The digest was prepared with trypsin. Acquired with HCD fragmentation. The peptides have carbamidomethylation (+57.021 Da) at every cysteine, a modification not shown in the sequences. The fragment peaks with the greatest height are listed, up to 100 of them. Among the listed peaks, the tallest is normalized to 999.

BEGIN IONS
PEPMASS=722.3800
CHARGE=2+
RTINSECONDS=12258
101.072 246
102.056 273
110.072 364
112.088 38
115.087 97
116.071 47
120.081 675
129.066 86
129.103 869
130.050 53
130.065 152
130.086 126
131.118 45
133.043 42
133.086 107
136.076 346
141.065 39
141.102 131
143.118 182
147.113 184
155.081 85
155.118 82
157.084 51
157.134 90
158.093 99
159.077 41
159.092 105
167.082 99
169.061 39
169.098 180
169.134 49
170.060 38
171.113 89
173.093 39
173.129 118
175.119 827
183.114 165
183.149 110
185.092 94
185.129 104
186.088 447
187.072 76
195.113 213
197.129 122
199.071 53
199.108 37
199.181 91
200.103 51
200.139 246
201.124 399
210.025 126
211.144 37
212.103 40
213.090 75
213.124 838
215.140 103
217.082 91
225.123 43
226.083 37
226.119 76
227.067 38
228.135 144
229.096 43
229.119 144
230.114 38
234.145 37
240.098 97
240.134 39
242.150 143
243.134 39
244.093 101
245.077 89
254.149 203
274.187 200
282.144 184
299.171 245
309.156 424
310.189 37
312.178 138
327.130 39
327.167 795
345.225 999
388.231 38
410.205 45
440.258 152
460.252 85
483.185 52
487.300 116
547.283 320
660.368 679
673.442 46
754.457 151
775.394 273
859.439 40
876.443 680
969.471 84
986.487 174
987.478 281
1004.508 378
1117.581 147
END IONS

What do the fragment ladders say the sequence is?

The precursor ion at m/z 722.3800 carries charge 2+, so its neutral mass is 1442.745 Da.

Reading from the C-terminal end, the y series starts at water plus a proton (19.018):
y1 175.119: +156.101 = R
y3 345.225: +170.106 = a gap consistent with A + V, or G + L/I
y4 460.252: +115.027 = D
y5 547.283: +87.031 = S
y6 660.368: +113.085 = L/I
y7 775.394: +115.026 = D
y8 876.443: +101.049 = T
y9 1004.508: +128.065 = Q
y10 1117.581: +113.073 = L/I
MH+ - last y ion: 326.17 = a gap of unknown composition

The b series is read from the N-terminus and starts from a proton (1.007):
b 213.124: +212.117 = a gap of unknown composition
b 327.167: +114.043 = N

These singly charged ions give only part of the sequence: <212.117>NLQTDLSD<170.106>R. L = Leu or Ile.

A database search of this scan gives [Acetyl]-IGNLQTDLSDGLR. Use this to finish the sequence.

212.117 Da is [Acetyl]-IG, whose residues add up to 212.116.
170.106 Da is GL, whose residues add up to 170.106.
Whole peptide: calculated 1442.737 Da, measured 1442.745.

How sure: high
Fragment matches:
mz,ion
101.07,Imm-Q
112.09,Imm-R-NH3
143.12,internal GL-CO
158.09,y1-NH3+
171.11,internal GL
173.13,internal LS-CO
175.12,y1+
183.11,internal LS-H2O
185.13,a2+
195.11,b2-H2O+
199.07,internal TD-H2O
200.14,internal NL-CO
201.12,internal LS
212.10,internal QT-H2O
213.12,b2+
217.08,internal TD
228.14,internal NL
229.12,internal DL
230.11,internal QT
242.15,internal LQ
299.17,a3+
309.16,b3-H2O+
327.17,b3+
345.23,y3+
460.25,y4+
547.28,y5+
660.37,y6+
775.39,y7+
876.44,y8+
986.49,y9-H2O+
987.48,y9-NH3+
1004.51,y9+
1117.58,y10+